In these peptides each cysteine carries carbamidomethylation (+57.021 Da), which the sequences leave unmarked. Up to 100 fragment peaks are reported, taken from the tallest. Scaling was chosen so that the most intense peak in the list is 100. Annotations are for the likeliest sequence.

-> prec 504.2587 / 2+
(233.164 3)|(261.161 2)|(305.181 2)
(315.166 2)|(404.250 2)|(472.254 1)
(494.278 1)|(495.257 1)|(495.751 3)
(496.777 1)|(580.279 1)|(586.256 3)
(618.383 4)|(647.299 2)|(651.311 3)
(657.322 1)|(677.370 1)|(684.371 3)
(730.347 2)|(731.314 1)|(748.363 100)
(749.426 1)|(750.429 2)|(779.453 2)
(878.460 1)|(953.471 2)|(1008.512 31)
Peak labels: 305.181 = y3, 404.250 = y4, 618.383 = y5, 749.426 = y6, 878.460 = y7, 586.256 = b4-H2O, 495.257 = p-H2O++, 495.751 = p-NH3++
Leading candidate: EEMK(hib)VSAK
Assignment confidence: tentative, 40%
Measured neutral mass: 1006.503 Da

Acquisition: Source species: Mus musculus. Experimental condition: material: kidney. Protein cleavage by trypsin. The data come from timsTOF Pro. Where isotope peaks gave a fragment's charge, it was converted to its singly charged m/z.